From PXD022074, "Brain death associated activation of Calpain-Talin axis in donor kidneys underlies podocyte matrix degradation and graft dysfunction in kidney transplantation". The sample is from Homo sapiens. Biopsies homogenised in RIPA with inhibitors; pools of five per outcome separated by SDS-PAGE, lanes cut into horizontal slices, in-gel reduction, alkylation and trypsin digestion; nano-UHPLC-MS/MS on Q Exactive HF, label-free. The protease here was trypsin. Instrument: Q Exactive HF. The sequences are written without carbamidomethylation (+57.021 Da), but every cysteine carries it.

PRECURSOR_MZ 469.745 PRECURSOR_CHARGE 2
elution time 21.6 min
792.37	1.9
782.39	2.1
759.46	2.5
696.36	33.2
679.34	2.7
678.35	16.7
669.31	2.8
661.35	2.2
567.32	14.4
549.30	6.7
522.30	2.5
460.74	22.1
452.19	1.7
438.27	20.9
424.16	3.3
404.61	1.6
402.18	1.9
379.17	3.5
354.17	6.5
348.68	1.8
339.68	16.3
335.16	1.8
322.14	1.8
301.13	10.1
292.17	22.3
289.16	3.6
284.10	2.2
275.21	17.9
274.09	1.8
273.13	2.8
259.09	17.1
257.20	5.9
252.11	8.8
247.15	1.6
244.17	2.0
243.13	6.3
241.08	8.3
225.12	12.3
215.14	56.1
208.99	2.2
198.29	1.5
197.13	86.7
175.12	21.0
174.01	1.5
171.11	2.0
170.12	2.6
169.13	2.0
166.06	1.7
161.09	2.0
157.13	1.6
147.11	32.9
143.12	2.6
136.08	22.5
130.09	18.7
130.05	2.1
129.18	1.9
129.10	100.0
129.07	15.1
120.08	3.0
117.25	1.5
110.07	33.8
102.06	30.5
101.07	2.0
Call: EIEEYKK [very high]
Elemental formula: C42H67N9O15; Monoisotopic mass: 937.4757 Da; Bond coverage: 5 of 6; Order not shown by the fragments: E1-I2
Fragment matches:
* 102.06 = a1
* 129.10 = y1-H2O
* 130.09 = y1-NH3
* 136.08 = imm. Y
* 147.11 = y1
* 215.14 = a2
* 225.12 = b2-H2O
* 241.08 = int EE-H2O
* 243.13 = b2
* 257.20 = y2-H2O
* 259.09 = int EE
* 275.21 = y2
* 292.17 = int YK
* 339.68 = y5-H2O^2
* 348.68 = y5^2
* 354.17 = b3-H2O
* 438.27 = y3
* 460.74 = p-H2O^2
* 549.30 = y4-H2O
* 567.32 = y4
* 678.35 = y5-H2O
* 696.36 = y5
* 792.37 = b6